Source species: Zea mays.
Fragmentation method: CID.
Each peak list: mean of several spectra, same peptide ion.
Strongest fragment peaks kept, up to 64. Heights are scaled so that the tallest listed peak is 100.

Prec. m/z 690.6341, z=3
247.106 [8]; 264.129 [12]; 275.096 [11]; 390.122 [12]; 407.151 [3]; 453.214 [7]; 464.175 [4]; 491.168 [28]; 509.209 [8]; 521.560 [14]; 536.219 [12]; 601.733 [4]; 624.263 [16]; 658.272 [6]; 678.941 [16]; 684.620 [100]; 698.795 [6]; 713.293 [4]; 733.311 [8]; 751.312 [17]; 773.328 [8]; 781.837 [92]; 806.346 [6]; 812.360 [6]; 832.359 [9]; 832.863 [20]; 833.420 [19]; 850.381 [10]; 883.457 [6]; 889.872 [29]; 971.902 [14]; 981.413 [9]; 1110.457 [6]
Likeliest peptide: QYDTPAFHEMVQNC(+57.02)MAK
Conf.: 99%
Competing matches: n/a
Molecular formula: C88H132N24O28S3 | Calculated monoisotopic mass: 2068.8805 Da | Order not shown by the fragments: Q1-Y2, A6-F7, Q12-N13, C14-K17
Fragment ions: prec-H2O(3+) (684.62); y13(2+) (781.84); y15(2+) (889.87); b4-NH3 (491.17); y6 (751.31); y10(2+) (624.26); a2 (264.13); b3-NH3 (390.12); b9-H2O(2+) (536.22); b2-NH3 (275.10); y7 (850.38); y8 (981.41); y14(2+) (832.36); y12(2+) (733.31); y13-NH3(2+) (773.33); y4 (509.21); int. PAFH (453.21); y9 (1110.46); b6-H2O (658.27); int. PAFHEM (713.29); b3 (407.15)